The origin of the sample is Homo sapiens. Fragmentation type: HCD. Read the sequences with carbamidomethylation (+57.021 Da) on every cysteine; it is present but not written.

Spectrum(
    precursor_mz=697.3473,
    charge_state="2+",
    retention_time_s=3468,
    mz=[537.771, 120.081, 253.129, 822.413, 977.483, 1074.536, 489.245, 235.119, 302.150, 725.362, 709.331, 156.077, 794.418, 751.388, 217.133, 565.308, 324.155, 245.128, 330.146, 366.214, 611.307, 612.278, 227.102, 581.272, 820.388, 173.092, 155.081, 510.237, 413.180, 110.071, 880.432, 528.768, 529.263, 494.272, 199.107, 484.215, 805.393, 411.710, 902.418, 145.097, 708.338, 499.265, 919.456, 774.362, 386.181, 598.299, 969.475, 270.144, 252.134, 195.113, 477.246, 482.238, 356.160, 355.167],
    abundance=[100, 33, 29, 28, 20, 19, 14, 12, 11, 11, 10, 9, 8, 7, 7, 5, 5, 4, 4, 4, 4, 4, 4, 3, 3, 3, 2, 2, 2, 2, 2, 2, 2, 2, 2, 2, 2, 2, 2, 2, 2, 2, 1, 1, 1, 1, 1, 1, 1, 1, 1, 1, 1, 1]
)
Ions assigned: y1 at 156.077, y2 at 253.129, y3 at 366.214, y4 at 494.272, y5 at 565.308, y6 at 751.388, y7 at 880.432, y8 at 977.483, y8^2 at 489.245, y9 at 1074.536, y9^2 at 537.771, y10^2 at 611.307, b2 at 173.092, y2-18 at 235.119, y4-17 at 477.246, y9-18^2 at 528.768, y9-17^2 at 529.263, b2-18 at 155.081, b3-18 at 302.150, a2 at 145.097, int PP at 195.113, int PE-28 at 199.107, int FP-28 at 217.133, int PE at 227.102, int FP at 245.128, int PPE at 324.155, int WAQ at 386.181, int PEW at 413.180, int PEWA at 484.215, int WAQL at 499.265, int PPEW at 510.237, int PPEWA at 581.272, int PEWAQ at 612.278, int PPEWAQ at 709.331, int PEWAQL at 725.362, imm. H at 110.071, imm. F at 120.081
Candidates:
1. ATFPPEWAQLPH (very high, 99%)
Mass error: -1.9 ppm
Matched intensity: 85%
Protein match: Gamma-glutamylaminecyclotransferase (GGACT, Q9BVM4)
Species: Homo sapiens
Measured neutral mass: 1392.680 Da
Stretches of unproven order: A1-T2